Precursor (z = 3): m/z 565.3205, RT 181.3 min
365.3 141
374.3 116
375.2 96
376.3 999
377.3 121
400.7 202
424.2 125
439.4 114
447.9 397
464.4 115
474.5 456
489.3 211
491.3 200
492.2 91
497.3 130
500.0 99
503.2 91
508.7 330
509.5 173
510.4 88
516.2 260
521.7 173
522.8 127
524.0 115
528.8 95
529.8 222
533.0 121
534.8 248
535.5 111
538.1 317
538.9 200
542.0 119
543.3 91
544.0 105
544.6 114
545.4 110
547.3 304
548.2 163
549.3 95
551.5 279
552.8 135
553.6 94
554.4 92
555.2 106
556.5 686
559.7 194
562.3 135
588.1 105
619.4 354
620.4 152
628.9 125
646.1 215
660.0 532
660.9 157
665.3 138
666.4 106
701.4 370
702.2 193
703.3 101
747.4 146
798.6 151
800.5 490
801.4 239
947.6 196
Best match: (+229.16)-NFPLVM(+15.99)QGWK(+229.16) (high)
PTMs: a TMT 6/10/11-plex tag on the N-terminus, oxidation on M6 and a TMT 6/10/11-plex tag on K10
Formula: C74[13C]8H126N16[15N]2O18S
Matched intensity: 44%
Cleavage: one end was not made by the enzyme
Order not fixed by the main ion series: N1-F2, P3-L4
Peak annotations:
376.3 y1
377.3 y1 M+1
400.7 b5²⁺
447.9 y5²⁺
474.5 b6²⁺
491.3 b2
497.3 y6²⁺
538.1 b7²⁺
562.3 y2
619.4 y3
620.4 y3 M+1
660.0 b9²⁺
701.4 b4
702.2 b4 M+1
747.4 y4
800.5 b5
801.4 b5 M+1
947.6 b6

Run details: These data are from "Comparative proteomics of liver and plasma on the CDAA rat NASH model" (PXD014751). Biological source: Rattus norvegicus. Sample details: strain: Han Wistar (RjHan:WI); time: 12 weeks on diet; diet: CDAA and CSAA animals mixed in one TMT plex. Digestion was done with trypsin. The instrument was Orbitrap Fusion Lumos, and the fragmentation method was CID. Low-resolution MS/MS; allow 0.5 m/z on fragment masses.